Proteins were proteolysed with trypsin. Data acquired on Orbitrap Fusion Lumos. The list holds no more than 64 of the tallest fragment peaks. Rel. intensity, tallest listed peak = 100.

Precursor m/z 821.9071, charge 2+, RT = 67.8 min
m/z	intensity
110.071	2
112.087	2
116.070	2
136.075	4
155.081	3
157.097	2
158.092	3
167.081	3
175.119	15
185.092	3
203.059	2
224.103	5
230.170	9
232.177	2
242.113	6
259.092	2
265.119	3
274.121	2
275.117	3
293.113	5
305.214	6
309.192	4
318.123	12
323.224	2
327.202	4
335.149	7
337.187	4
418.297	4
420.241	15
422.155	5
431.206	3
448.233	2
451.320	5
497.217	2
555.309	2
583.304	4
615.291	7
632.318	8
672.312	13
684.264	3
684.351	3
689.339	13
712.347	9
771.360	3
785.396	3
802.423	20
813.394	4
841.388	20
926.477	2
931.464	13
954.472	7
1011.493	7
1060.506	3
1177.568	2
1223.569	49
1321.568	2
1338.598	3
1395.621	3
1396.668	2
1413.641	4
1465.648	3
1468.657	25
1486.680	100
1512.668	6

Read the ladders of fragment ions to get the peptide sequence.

The neutral mass of the precursor (m/z 821.9071, 2+) is 1641.800 Da.

y series, read from the C-terminus, beginning at water plus a proton (19.018):
y1 175.119: +156.101 = R
y2 335.149: +160.030 = C(+57.02)
y3 448.233: +113.084 = L/I
y5 632.318: +184.085 = maybe P + S; order not shown
y6 689.339: +57.021 = G
y7 802.423: +113.084 = L/I
y8 931.464: +129.041 = E
y9 1060.506: +129.042 = E
y10 1223.569: +163.063 = Y
Beyond the last y ion, up to the whole peptide (MH+): 419.24 = D with the terminal +304.21

b-ion ladder, read starting at the N-terminus, from a single proton (1.007):
b1 420.241: +419.234 = D with the terminal +304.21
b2 583.304: +163.063 = Y
b3 712.347: +129.043 = E
b4 841.388: +129.041 = E
b5 954.472: +113.084 = L/I
b6 1011.493: +57.021 = G

What the steps support is [TMTpro]-DYEELG<184.085>LC[Carbamidomethyl]R; they leave the rest open. L = Leu or Ile.

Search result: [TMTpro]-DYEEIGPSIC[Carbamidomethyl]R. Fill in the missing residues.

The gap of 184.085 is PS, calculated 184.085.
Calculated mass 1641.799 Da; observed 1641.800 Da.

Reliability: very high
Fragment matches: 112.087 = immonium R-NH3, 136.075 = immonium Y, 155.081 = internal-GP, 157.097 = internal-PS-CO, 158.092 = y1-NH3, 167.081 = internal-PS-H2O, 175.119 = y1, 185.092 = internal-PS, 224.103 = internal-GPS-H2O, 242.113 = internal-GPS, 259.092 = internal-EE, 265.119 = internal-YE-CO, 274.121 = internal-IC[Carbamidomethyl], 293.113 = internal-YE, 305.214 = whole tag, 318.123 = y2-NH3, 335.149 = y2, 420.241 = b1, 422.155 = internal-YEE, 431.206 = y3-NH3, 448.233 = y3, 555.309 = a2, 583.304 = b2, 615.291 = y5-NH3, 632.318 = y5, 672.312 = y6-NH3, 684.351 = a3, 689.339 = y6, 712.347 = b3, 785.396 = y7-NH3, 802.423 = y7, 813.394 = precursor-NH3++, 841.388 = b4, 926.477 = a5, 931.464 = y8, 954.472 = b5, 1011.493 = b6, 1060.506 = y9, 1177.568 = b8-H2O, 1223.569 = y10